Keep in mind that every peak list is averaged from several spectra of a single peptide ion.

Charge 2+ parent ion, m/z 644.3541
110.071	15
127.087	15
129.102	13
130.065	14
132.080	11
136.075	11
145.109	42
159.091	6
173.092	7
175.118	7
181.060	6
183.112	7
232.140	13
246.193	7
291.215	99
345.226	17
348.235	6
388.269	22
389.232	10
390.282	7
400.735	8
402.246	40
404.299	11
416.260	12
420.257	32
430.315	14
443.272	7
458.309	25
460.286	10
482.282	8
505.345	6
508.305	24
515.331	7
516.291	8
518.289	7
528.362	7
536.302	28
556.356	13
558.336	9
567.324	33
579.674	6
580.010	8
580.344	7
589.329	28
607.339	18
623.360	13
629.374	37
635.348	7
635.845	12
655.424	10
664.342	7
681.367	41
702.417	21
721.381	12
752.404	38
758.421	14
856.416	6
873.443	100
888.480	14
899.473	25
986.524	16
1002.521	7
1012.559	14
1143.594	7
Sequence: [iTRAQ4plex]-MLFANFEK[iTRAQ4plex] (confidence 0.99)
Modified residues: an iTRAQ 4-plex tag on the N-terminus and an iTRAQ 4-plex tag on K8
Chemical formula: C55[13C]6H94N12[15N]2O14S
Calculated monoisotopic mass: 1286.6937 Da
Matched intensity: 46%
Bond coverage: 7 of 7
Labelled peaks: 145.109: cleaved tag | 291.215: y1 | 389.232: b2 | 402.246: y2-H2O | 420.257: y2 | 508.305: a3 | 518.289: b3-H2O | 536.302: b3 | 567.324: y3 | 589.329: b4-H2O | 607.339: b4 | 635.348: p-H2O^2 | 635.845: p-NH3^2 | 664.342: y4-NH3 | 681.367: y4 | 721.381: b5 | 752.404: y5 | 899.473: y6 | 1012.559: y7

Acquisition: Taxonomy: Plasmodium falciparum. Fragmentation was carried out by HCD.